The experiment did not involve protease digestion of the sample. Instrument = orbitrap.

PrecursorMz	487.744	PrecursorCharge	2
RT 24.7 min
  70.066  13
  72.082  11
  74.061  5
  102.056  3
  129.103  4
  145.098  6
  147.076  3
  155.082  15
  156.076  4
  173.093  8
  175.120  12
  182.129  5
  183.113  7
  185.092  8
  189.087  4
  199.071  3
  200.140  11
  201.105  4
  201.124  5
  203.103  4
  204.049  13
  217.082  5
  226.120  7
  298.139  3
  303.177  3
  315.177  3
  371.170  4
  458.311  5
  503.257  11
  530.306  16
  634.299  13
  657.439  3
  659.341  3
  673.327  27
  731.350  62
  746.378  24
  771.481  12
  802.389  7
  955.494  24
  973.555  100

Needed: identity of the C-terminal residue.
Arginine (R).

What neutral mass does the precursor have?
First m/z − 1.00728, then × 2: 973.473 Da.

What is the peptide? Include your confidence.
ATAPMAEQR
Assignment confidence: 90%

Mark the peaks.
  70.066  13 [Imm-P]
  72.082  11 [?]
  74.061  5 [Imm-T]
  102.056  3 [Imm-E]
  129.103  4 [?]
  145.098  6 [a2]
  147.076  3 [?]
  155.082  15 [b2-H2O]
  156.076  4 [?]
  173.093  8 [b2]
  175.120  12 [y1]
  182.129  5 [?]
  183.113  7 [?]
  185.092  8 [?]
  189.087  4 [?]
  199.071  3 [?]
  200.140  11 [?]
  201.105  4 [?]
  201.124  5 [?]
  203.103  4 [?]
  204.049  13 [?]
  217.082  5 [?]
  226.120  7 [b3-H2O]
  298.139  3 [?]
  303.177  3 [y2]
  315.177  3 [?]
  371.170  4 [?]
  458.311  5 [?]
  503.257  11 [y4]
  530.306  16 [?]
  634.299  13 [y5]
  657.439  3 [?]
  659.341  3 [?]
  673.327  27 [?]
  731.350  62 [y6]
  746.378  24 [?]
  771.481  12 [?]
  802.389  7 [y7]
  955.494  24 [?]
  973.555  100 [?]

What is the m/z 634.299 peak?
The m/z 634.299 peak is y5, meaning the last 5 residues (MAEQR), charge 1+.

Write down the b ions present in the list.
b2.

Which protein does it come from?
Coatomer subunit gamma-1 (COPG1, Q9Y678), residues 582 to 590.